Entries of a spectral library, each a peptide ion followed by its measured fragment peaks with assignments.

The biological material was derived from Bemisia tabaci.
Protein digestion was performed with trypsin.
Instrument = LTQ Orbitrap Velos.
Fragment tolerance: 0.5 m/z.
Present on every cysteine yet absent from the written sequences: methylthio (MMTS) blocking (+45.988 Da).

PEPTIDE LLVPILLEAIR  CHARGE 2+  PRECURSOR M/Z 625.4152
199.1  7% (a2)
227.2  15% (b2)
228.3  1%
281.4  3%
326.5  14%
359.6  2%
446.4  5%
447.4  2%
463.0  36% (y8^2)
488.3  3% (y4)
503.6  1%
512.4  25% (y9^2)
536.4  1% (b5)
545.3  7%
546.3  4%
547.4  1%
554.3  3%
555.3  3%
572.3  3%
573.2  1%
590.4  1%
601.4  5% (y5)
607.2  3%
615.6  3%
649.4  3% (b6)
658.4  10%
659.5  5%
660.4  1%
685.3  4%
686.5  3%
714.5  4% (y6)
762.6  3% (b7)
771.5  2%
772.5  2%
784.4  3%
785.5  3%
802.4  1%
827.5  1%
858.4  3%
859.5  2%
891.5  1%
924.5  100% (y8)
925.5  28% (y8 isotope)
1005.5  2%
1006.6  3% (y9-NH3)
1023.5  11% (y9)
1024.5  3% (y9 isotope)
1075.5  1%
Chance of being right: 99%

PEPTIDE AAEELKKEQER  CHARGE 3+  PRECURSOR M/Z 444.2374
129.1  1%
130.1  1%
143.1  3% (b2)
147.0  3%
175.1  1%
218.2  10%
227.3  4%
228.1  1%
242.8  1%
244.2  4% (a3)
245.4  2%
246.3  2%
259.3  1%
272.3  2%
275.6  2%
278.4  1%
288.5  3%
341.8  1%
344.2  3%
345.5  2%
360.8  1%
380.5  1%
385.5  2%
391.2  16% (y9-H2O^3 or y9-NH3^3)
392.1  3%
397.1  8% (y9^3)
397.9  1%
401.3  2% (b4)
409.6  12% (y6^2)
410.6  1%
412.9  3%
415.3  7%
420.9  17% (y10^3)
422.5  1%
426.5  7%
427.5  3%
428.5  2%
429.3  6%
432.7  8%
433.4  1%
435.5  6%
436.6  3%
438.9  4%
462.4  1%
466.0  9% (y7^2)
472.0  1%
499.3  2%
514.4  2%
520.4  1%
521.5  7%
530.4  22% (y8^2)
531.5  3%
542.5  1%
558.3  1%
561.3  3% (y4)
575.3  1%
578.9  1%
586.0  23% (y9-H2O^2)
586.8  4%
588.3  1%
589.3  1%
593.4  1%
594.9  100% (y9^2)
595.8  18%
610.3  2%
611.7  1%
613.6  2%
623.4  1%
628.5  1%
630.4  23% (y10^2)
631.3  4%
643.4  10%
644.3  4%
647.4  1%
675.5  3%
689.3  5% (y5)
690.4  1% (y5 isotope)
714.4  1%
742.2  3%
760.5  1%
761.5  2%
770.6  2%
775.3  1%
1014.4  1%
Chance of being right: 99%